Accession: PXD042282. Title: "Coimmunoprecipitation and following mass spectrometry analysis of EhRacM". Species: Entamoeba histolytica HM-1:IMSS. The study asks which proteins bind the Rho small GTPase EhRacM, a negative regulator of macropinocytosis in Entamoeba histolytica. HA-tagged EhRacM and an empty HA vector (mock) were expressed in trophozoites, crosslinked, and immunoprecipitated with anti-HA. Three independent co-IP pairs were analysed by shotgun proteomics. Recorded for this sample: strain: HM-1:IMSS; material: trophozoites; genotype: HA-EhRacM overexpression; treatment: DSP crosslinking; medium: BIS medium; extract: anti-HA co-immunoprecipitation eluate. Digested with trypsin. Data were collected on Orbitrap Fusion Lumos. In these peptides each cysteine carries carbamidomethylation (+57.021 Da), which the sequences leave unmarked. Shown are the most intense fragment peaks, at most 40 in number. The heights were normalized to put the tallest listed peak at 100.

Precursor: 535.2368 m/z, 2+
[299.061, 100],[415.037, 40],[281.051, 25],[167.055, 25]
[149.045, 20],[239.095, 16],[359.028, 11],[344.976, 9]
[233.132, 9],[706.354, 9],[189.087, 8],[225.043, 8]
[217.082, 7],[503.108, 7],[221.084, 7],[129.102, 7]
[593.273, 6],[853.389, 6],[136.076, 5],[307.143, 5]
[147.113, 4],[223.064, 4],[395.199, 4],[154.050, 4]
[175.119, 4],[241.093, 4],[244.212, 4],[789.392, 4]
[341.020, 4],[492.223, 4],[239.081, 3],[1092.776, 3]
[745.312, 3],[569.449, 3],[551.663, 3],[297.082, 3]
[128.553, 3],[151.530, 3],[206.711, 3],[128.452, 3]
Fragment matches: 147.11 -> y1, 307.14 -> y2, 492.22 -> y4, 593.27 -> y5, 706.35 -> y6, 853.39 -> y7, 217.08 -> b2, 129.10 -> y1-H2O, 789.39 -> y7-CH4SO, 745.31 -> b7-H2O, 189.09 -> a2
Proposed peptides:
#1 SEM(ox)LTNACK - fairly high, 90%
Modifications: oxidation on M3
Elemental formula: C41H72N12O17S2
Monoisotopic mass: 1068.4580 Da
Bond coverage: 6 of 8
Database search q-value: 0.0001